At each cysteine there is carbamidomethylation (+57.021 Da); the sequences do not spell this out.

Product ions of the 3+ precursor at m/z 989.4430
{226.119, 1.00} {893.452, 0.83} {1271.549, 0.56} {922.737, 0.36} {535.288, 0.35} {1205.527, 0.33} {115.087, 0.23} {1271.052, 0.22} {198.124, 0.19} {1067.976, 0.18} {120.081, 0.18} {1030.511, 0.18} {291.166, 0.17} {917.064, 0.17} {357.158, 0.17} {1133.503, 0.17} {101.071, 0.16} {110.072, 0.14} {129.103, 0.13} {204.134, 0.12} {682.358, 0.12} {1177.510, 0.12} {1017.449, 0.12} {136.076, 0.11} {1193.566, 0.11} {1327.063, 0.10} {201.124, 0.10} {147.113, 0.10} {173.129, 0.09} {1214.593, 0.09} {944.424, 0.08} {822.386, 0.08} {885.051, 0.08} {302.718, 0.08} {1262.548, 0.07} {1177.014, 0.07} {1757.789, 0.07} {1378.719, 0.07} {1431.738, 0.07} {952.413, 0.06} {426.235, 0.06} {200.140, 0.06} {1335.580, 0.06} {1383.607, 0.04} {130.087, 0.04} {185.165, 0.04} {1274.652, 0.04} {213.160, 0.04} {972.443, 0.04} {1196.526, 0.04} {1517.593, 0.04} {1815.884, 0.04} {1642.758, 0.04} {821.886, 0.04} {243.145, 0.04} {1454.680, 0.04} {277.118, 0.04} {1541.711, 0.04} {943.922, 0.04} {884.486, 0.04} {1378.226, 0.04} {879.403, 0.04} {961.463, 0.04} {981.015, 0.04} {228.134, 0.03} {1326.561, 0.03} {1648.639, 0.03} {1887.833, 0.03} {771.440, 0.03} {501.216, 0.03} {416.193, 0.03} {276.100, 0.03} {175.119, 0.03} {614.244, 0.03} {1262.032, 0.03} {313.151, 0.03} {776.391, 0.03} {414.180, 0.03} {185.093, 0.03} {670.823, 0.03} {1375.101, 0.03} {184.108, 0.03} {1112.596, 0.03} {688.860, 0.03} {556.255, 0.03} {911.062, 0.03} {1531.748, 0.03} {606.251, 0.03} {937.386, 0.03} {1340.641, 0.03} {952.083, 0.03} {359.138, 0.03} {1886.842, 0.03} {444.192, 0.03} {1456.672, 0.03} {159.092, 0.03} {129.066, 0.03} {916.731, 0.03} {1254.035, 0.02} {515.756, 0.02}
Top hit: ISPQMGSMTFEDTSNFYHPNFPFSGK (confidence 99%)
PTMs: none | Elemental formula: C134H188N32O41S2 | Theoretical neutral mass: 2965.3051 Da | Precursor error: +0.7 ppm | Bonds covered: 21 of 25 | From protein: Alpha-2-macroglobulin-like protein 1 (A2ML1, A8K2U0) | Protein positions: 335-360 | Neutral mass: 2965.307 Da | Residues the ladder does not order: I1-S2, P3-Q4, P19-N20, P22-F23
Interpreted peaks:
y1 +K: 147.11
y2 +G: 204.13
y3 +S: 291.17
y5 +PF: 535.29
y6 +F: 682.36
y8 +PN: 893.45
y9 +H: 1030.51
y9^2+: 515.76
y10 +Y: 1193.57
y11 +F: 1340.64
y11^2+: 670.82
y12 +N: 1454.68
y13 +S: 1541.71
y14 +T: 1642.76
y14^2+: 821.89
y15 +D: 1757.79
y15^2+: 879.40
y16 +E: 1886.84
y16^2+: 943.92
y17^2+ +F: 1017.45
y18^2+ +T: 1067.98
y19^2+ +M: 1133.50
y20^2+ +S: 1177.01
y21^2+ +G: 1205.53
y22^2+ +M: 1271.05
y24^2+ +PQ: 1383.61
y24^3+: 922.74
b2 +IS: 201.12
b4 +PQ: 426.24
y1-18: 129.10
y1-17: 130.09
y21-18^2+: 1196.53
y22-18^2+: 1262.03
y22-17^2+: 1262.55
y23-17^2+: 1326.56
y24-17^2+: 1375.10
a2: 173.13
int. SP: 185.09
int. PQ-28: 198.12
int. PQ: 226.12
int. MGS: 276.10
int. FE: 277.12
int. SPQ: 313.15
int. PQM: 357.16
int. PQMG: 414.18
int. SPQM: 444.19
int. PQMGS: 501.22
imm Q: 101.07
imm H: 110.07
imm F: 120.08
imm Y: 136.08
y20^2+ M+1: 1177.51
y22^2+ M+1: 1271.55
y23-17^2+ M+1: 1327.06
y16 M+1: 1887.83

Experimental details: The sample comes from Homo sapiens. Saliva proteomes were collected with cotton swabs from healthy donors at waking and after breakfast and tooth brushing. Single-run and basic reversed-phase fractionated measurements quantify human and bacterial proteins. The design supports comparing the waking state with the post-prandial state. Recorded for this sample: material: saliva; clinical group: healthy; fraction: 4. How were the ions fragmented? By HCD.